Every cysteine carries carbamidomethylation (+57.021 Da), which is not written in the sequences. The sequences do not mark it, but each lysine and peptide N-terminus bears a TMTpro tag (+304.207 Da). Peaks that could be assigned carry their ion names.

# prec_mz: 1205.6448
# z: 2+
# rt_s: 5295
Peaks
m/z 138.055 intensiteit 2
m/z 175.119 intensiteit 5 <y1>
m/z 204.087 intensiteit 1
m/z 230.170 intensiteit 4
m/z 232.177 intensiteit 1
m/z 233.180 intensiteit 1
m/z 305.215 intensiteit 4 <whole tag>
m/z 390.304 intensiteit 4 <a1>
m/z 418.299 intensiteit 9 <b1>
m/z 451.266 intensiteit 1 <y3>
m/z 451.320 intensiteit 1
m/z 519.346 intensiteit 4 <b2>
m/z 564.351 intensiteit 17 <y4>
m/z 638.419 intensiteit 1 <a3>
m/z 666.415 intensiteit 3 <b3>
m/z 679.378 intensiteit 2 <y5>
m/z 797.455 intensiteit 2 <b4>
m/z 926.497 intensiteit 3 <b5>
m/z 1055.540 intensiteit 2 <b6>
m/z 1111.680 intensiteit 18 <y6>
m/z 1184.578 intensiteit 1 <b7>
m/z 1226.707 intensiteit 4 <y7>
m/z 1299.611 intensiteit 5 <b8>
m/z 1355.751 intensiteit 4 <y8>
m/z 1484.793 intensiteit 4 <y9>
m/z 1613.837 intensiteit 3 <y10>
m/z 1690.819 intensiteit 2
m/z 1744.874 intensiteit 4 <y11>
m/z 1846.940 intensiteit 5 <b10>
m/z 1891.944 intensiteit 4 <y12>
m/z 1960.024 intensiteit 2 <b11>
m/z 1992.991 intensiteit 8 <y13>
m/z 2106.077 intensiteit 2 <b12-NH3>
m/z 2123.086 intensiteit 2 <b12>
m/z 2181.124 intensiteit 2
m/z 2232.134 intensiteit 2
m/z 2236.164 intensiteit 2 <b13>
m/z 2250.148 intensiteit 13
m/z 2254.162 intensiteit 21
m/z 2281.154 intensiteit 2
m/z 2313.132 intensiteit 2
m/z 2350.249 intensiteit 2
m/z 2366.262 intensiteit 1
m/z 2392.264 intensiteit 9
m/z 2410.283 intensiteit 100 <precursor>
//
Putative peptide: LTFMEEEDKDLYIR - 0.99
Theoretical neutral mass: 2409.2747 Da
Explained intensity: 77%
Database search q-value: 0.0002
Order not fixed by the main ion series: none

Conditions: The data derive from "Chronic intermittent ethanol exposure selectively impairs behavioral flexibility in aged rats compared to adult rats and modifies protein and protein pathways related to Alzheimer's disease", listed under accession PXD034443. The analysed material came from Rattus norvegicus. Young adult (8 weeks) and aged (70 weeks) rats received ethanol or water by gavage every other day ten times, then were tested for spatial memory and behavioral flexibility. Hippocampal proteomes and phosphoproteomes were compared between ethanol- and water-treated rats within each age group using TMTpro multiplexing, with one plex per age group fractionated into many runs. Sample details: material: hippocampus; time: young adult (8 weeks old at start); tmt mix: ethanol gavage and water gavage rats; fraction: 1. Protein cleavage by trypsin. Which instrument? Q Exactive HF.